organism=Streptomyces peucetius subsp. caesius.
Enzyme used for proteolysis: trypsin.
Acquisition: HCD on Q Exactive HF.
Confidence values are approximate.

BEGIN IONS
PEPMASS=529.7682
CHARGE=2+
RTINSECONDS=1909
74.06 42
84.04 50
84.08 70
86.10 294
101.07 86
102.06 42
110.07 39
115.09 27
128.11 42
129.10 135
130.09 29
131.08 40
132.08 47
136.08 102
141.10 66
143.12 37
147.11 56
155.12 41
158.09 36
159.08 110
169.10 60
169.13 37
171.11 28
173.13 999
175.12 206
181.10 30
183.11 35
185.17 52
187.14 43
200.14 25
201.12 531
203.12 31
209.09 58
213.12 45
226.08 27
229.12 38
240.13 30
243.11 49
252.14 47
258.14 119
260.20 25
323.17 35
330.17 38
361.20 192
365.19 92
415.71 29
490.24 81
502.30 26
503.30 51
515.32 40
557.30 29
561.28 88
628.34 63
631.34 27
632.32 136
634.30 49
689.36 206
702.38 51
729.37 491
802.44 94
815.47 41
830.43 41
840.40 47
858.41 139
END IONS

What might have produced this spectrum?
1. TVEPAAEWR [99%]

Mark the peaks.
y1 at 175.12; y2 at 361.20; y3 at 490.24; y4 at 561.28; y5 at 632.32; y6 at 729.37; y6 2+ at 365.19; y7 at 858.41; b2 at 201.12; b3 at 330.17; y1-NH3 at 158.09; y7-H2O at 840.40; b2-H2O at 183.11; a1 at 74.06; a2 at 173.13; int. PA-CO at 141.10; int. PA at 169.10; int. VE at 229.12; int. PAA at 240.13; immonium E-H2O at 84.04; immonium E at 102.06
Likely also present: SAVIGEAGSLR, charge 2, m/z 530.29; its peaks: b2 at 159.08; b3 at 258.14; y5 at 503.30; y7 at 689.36; y8 at 802.44